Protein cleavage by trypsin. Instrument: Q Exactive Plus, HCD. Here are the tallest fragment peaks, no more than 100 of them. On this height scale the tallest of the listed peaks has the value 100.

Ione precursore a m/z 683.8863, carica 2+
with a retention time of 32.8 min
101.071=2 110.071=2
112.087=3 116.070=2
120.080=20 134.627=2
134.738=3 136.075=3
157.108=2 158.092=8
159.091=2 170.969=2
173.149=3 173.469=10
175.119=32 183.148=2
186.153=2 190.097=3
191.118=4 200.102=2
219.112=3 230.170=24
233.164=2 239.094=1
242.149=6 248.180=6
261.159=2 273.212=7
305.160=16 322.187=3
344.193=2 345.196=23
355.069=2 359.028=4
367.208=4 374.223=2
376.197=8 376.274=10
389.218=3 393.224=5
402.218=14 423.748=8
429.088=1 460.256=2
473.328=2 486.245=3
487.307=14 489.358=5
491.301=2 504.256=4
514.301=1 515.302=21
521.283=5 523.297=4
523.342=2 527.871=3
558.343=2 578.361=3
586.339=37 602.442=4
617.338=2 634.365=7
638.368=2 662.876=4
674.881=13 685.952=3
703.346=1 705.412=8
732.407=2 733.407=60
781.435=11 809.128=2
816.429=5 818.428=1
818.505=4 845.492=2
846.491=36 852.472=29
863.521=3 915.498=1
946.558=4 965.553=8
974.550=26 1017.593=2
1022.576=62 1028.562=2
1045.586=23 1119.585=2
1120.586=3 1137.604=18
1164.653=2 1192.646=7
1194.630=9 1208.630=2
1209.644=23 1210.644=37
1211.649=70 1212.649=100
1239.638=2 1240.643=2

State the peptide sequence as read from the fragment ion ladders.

Precursor m/z 683.8863, charge 2+, neutral mass 1365.758 Da.

y ladder from the C-terminus, baseline water + proton = 19.018:
y1 175.119: +156.101 = R
y2 322.187: +147.068 = F
y3 393.224: +71.037 = A
y4 521.283: +128.059 = Q
y5 634.365: +113.082 = L/I
y6 781.435: +147.070 = F
y7 852.472: +71.037 = A
y8 965.553: +113.081 = L/I
y9 1022.576: +57.023 = G
Last y ion to whole peptide (MH+): 344.19 = D with the terminal +229.16

b series, read from the N-terminus, beginning at a proton (1.007):
b1 345.196: +344.189 = D with the terminal +229.16
b2 402.218: +57.022 = G
b3 515.302: +113.084 = L/I
b4 586.339: +71.037 = A
b5 733.407: +147.068 = F
b6 846.491: +113.084 = L/I
b7 974.550: +128.059 = Q
b8 1045.586: +71.036 = A
b9 1192.646: +147.060 = F
Gap from the last b ion to MH+ - H2O: 156.11 = R

The sequence assigned to this spectrum is [TMT6plex]-DGIAFLQAFR, and its computed mass is 1365.761 Da. Note that the steps do not separate L from I.

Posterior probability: 99%
Fragment matches: 175.119 = y1; 322.187 = y2; 393.224 = y3; 521.283 = y4; 634.365 = y5; 781.435 = y6; 852.472 = y7; 965.553 = y8; 1022.576 = y9; 345.196 = b1; 402.218 = b2; 515.302 = b3; 586.339 = b4; 733.407 = b5; 846.491 = b6; 974.550 = b7; 1045.586 = b8; 1192.646 = b9; 157.108 = y1-18; 158.092 = y1-17; 305.160 = y2-17; 376.197 = y3-17; 504.256 = y4-17; 617.338 = y5-17; 1028.562 = b8-17; 374.223 = a2; 487.307 = a3; 558.343 = a4; 705.412 = a5; 946.558 = a7; 1017.593 = a8; 1164.653 = a9; 674.881 = precursor-18^2+; 191.118 = internal AF-28; 200.102 = internal QA; 219.112 = internal AF; 233.164 = internal FL-28; 242.149 = internal LQ; 261.159 = internal FL; 389.218 = internal FLQ; 460.256 = internal AFLQ; 101.071 = imm Q; 112.087 = imm R-17; 120.080 = imm F; 230.170 = cleaved tag